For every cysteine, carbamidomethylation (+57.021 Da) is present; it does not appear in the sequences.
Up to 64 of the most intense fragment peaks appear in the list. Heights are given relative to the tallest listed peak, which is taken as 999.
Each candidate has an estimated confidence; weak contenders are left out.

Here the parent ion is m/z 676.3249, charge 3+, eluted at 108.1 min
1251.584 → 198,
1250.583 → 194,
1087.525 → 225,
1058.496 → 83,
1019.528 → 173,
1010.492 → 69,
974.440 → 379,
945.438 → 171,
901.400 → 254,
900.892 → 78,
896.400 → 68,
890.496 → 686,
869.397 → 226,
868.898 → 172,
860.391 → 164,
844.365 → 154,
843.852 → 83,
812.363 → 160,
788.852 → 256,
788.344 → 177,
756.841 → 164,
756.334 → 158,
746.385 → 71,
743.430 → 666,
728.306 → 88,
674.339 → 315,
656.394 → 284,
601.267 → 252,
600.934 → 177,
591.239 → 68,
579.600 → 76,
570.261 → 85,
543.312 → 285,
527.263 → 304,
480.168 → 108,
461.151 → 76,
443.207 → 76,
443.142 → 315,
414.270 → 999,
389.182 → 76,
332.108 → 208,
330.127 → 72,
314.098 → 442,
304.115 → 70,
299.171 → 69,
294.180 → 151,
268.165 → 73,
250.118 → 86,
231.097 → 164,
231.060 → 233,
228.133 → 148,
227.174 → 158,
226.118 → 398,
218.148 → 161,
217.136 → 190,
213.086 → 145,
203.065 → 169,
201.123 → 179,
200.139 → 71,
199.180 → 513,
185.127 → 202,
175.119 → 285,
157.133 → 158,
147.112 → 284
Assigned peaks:
* 175.119 = y1 +R
* 527.263 = y5
* 674.339 = y6 +F
* 860.391 = y8 +DA
* 974.440 = y9 +N
* 1087.525 = y10 +I
* 1250.583 = y11 +Y
* 185.127 = b2 +IA
* 299.171 = b3 +N
* 157.133 = a2
* 1251.584 = y11+i
Best hit: IANYSDIYINDAFGASHR, probability 0.90
Chemical formula: C90H131N25O29
Share of listed intensity explained: 19%
Bonds covered: 9 of 17
Neutral mass: 2025.953 Da
Residues whose order the peaks leave open: I1-A2, Y4-I7, D11-A12, G14-H17
Apparently also in the isolation window: DDTEFSLEPVAK (2+, m/z 675.82): y1 147.112, y2 218.148, b2 231.060, b3 332.108, y4 414.270, b4 461.151, y5 543.312, y6 656.394, y7 743.430, y8 890.496

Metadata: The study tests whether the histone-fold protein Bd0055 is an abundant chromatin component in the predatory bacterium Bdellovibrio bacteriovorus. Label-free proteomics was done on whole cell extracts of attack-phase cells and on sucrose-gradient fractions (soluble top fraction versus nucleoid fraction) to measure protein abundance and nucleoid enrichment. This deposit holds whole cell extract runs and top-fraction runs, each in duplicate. Experimental condition: organism: Bdellovibrio bacteriovorus; material: cells; extract: whole cell extract; method: Q Exactive, HCD, 120 min gradient. The proteins underwent trypsin digestion. Fragmentation used: HCD.